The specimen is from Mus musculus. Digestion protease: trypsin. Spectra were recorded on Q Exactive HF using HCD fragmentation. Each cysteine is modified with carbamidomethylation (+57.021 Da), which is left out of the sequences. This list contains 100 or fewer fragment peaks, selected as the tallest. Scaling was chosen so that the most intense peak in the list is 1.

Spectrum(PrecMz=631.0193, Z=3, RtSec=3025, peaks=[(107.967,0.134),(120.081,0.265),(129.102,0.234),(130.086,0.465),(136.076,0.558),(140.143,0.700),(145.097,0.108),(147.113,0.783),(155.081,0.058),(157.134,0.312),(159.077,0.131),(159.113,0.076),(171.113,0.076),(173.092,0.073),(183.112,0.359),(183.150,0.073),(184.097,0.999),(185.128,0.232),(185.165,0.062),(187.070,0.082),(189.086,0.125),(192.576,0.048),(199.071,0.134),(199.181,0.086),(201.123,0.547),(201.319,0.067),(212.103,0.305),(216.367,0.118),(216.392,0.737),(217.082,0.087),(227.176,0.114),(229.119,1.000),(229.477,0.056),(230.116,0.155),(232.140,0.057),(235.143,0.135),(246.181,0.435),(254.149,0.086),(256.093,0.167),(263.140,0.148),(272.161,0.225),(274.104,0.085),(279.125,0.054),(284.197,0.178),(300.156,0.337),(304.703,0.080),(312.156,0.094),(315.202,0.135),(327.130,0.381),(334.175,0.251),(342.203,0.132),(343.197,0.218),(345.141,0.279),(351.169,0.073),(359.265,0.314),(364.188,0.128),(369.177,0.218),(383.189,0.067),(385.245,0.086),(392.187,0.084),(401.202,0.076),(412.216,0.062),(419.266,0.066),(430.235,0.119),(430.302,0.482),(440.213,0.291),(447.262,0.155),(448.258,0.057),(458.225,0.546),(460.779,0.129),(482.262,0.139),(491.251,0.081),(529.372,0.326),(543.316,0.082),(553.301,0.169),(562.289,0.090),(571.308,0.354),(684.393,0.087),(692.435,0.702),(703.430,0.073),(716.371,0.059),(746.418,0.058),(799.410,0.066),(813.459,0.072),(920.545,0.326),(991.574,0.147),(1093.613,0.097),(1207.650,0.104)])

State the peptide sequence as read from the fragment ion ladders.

Precursor: m/z 631.0193; charge: 3+; neutral mass: 1890.036 Da.

Stepping through the y ions from the C-terminus, beginning from water plus a proton (19.018):
y1 147.113: +128.095 = K
y2 246.181: +99.068 = V
y3 359.265: +113.084 = L/I
y4 430.302: +71.037 = A
y5 529.372: +99.070 = V
y6 692.435: +163.063 = Y
y? 920.545: +228.110 = a gap that could be D + L/I, or E + V, or M + P
y? 991.574: +71.029 = A
y? 1207.650: +216.076 = a gap that could be D + T, or E + S
Subtracting the last y ion from MH+: 683.39 = unidentified residues

b-ion ladder, read starting at the N-terminus, from a single proton (1.007):
b2 229.119: +228.112 = a gap that could be D + L/I, or E + V, or M + P
b3 300.156: +71.037 = A
b5 458.225: +158.069 = a gap that could be A + S, or G + T
b6 571.308: +113.083 = L/I
b7 684.393: +113.085 = L/I

What the steps support is [228.112 Da]A[158.069 Da]LL[216.076 Da]A[228.110 Da]YVALVK; they leave the rest open. Each L may be isoleucine.

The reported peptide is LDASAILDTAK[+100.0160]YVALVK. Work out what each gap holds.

LD accounts for the 228.112 gap (calc. 228.111).
SA accounts for the 158.069 gap (calc. 158.069).
DT accounts for the 216.076 gap (calc. 216.075).
K[+100.0160] accounts for the 228.110 gap (calc. 228.111).
Total: 1890.035 Da calculated, 1890.036 Da from the precursor.

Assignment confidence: 99%
Peak identities:
- b2, 229.119
- y1, 147.113
- y6, 692.435
- imm(Y), 136.076
- a2, 201.123
- b5, 458.225
- y4, 430.302
- y1-NH3, 130.086
- y2, 246.181
- b6, 571.308
- b3, 300.156
- y5, 529.372
- y7, 920.545
- y3, 359.265
- internal AI-CO, 157.134
- b5-H2O, 440.213
- internal DASA, 345.141
- internal YVA, 334.175
- y1-H2O, 129.102
- internal AI, 185.128
- a3, 272.161
- b4-H2O, 369.177
- internal ASAI, 343.197
- internal VAL, 284.197
- b6-H2O, 553.301
- internal DAS-H2O, 256.093
- internal YVAL, 447.262
- internal YV, 263.140
- y8, 991.574
- internal YV-CO, 235.143
- internal DT-H2O, 199.071
- internal ILD, 342.203
- internal AS, 159.077
- y7^2, 460.779
- internal DT-CO, 189.086
- internal IL, 227.176
- internal TA-CO, 145.097
- y10, 1207.650
- internal AK[+100.0160]YV, 562.289
- internal DT, 217.082
- b7, 684.393
- internal IL-CO, 199.181
- internal SAIL, 385.245
- internal DAS, 274.104
- a6, 543.316
- internal DA, 187.070
- internal K[+100.0160]YV, 491.251
- internal VA, 171.113
- internal TAK[+100.0160], 401.202
- internal TA, 173.092
- internal TA-H2O, 155.081